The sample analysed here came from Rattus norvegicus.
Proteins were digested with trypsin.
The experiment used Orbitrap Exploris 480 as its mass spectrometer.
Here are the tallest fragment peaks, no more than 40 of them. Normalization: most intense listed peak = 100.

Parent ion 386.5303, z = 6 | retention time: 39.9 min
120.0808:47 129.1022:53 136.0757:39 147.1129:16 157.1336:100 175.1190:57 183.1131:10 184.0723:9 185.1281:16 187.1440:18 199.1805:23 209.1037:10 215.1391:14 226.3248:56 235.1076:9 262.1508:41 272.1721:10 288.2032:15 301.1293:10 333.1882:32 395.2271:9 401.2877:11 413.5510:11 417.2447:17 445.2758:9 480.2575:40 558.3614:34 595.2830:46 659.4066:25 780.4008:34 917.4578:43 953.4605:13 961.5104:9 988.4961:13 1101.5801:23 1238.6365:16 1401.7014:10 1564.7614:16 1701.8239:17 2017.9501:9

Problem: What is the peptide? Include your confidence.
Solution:
1. ALLNNSHYYHLAHGKDFASR (confidence 99%)

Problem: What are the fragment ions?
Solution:
- imm(F), 120.0808
- imm(Y), 136.0757
- a2, 157.1336
- y1, 175.1190
- b2, 185.1281
- internal AH, 209.1037
- y2, 262.1508
- internal HY, 301.1293
- y3, 333.1882
- b4-NH3, 395.2271
- y11+++, 413.5510
- y4, 480.2575
- y5, 595.2830
- y7, 780.4008
- y8, 917.4578
- y9, 988.4961
- y10, 1101.5801
- y11, 1238.6365
- y12, 1401.7014
- y13, 1564.7614
- y14, 1701.8239

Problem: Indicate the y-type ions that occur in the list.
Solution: y1, y2, y3, y4, y5, y7, y8, y9, y10, y11, y12, y13 and y14.

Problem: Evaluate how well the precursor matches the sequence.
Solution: The calculated m/z comes out at 386.5307, for an error of -0.9 ppm.

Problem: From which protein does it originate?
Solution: Dihydrolipoyl dehydrogenase, mitochondrial (Dld, Q6P6R2), residues 90 to 109.